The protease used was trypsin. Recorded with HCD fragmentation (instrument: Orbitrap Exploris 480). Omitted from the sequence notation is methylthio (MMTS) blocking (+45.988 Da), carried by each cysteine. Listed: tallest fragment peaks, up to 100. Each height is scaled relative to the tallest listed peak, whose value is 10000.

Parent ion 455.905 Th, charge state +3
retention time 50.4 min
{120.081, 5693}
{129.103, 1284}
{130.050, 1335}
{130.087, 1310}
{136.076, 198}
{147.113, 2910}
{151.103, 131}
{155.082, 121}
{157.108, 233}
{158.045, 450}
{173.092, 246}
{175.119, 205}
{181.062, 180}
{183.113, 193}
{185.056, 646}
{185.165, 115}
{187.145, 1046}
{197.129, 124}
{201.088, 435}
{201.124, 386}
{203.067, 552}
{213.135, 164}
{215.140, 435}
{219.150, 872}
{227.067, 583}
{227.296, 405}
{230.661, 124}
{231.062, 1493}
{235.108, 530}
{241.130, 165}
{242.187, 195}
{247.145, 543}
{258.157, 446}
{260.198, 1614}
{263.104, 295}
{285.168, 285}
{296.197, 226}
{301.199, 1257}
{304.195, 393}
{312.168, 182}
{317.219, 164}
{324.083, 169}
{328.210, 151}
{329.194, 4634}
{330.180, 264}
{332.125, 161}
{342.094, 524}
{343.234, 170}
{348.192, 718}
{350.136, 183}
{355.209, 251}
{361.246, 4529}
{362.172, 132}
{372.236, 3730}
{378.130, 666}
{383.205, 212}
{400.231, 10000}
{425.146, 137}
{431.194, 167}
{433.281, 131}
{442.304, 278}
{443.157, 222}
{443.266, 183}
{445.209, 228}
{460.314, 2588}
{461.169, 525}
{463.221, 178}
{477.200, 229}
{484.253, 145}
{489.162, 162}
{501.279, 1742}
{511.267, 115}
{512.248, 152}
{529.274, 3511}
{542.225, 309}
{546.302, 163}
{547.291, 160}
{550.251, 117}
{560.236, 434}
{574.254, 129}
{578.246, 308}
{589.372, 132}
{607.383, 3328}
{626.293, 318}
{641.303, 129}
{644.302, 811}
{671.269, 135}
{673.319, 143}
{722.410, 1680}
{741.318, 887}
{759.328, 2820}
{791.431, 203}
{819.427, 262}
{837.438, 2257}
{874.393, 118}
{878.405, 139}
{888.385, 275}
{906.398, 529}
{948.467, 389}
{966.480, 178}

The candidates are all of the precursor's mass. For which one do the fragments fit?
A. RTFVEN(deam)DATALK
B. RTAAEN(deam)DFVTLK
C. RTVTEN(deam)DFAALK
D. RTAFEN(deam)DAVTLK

RTAAEN(deam)DFVTLK, listed as B. In terms of matched b and y ions, the counts are 3 for A, 17 for B, 3 for C and 8 for D.

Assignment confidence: 99%
Annotated peaks:
y1 +K	147.113
y2 +L	260.198
y3 +T	361.246
y4 +V	460.314
y4++	230.661
y5 +F	607.383
y5++	304.195
y6 +D	722.410
y7 +N(deam)	837.438
y8 +E	966.480
b2 +RT	258.157
b3 +A	329.194
b4 +A	400.231
b5 +E	529.274
b6 +N(deam)	644.302
b7 +D	759.328
b8 +F	906.398
y1-H2O	129.103
y1-NH3	130.087
y2-H2O	242.187
y3-H2O	343.234
y4-H2O	442.304
y5-H2O	589.372
y7-H2O	819.427
y8-H2O	948.467
b2-NH3	241.130
b3-NH3	312.168
b4-NH3	383.205
b5-H2O	511.267
b5-NH3	512.248
b6-H2O	626.293
b7-H2O	741.318
b8-H2O	888.385
a3	301.199
a4	372.236
a5	501.279
a8	878.405
internal-TA-H2O	155.082
internal-TA	173.092
internal-VT-H2O	183.113
internal-TL-CO	187.145
internal-TL-H2O	197.129
internal-AE	201.088
internal-VT	201.124
internal-N(deam)D-CO	203.067
internal-TL	215.140
internal-FV-CO	219.150
internal-N(deam)D	231.062
internal-DF-CO	235.108
internal-FV	247.145
internal-DF	263.104
internal-FVT-H2O	330.180
internal-FVT	348.192
internal-DFV	362.172
internal-N(deam)DF	378.130
internal-DFVT	463.221
internal-N(deam)DFV	477.200
imm. F	120.081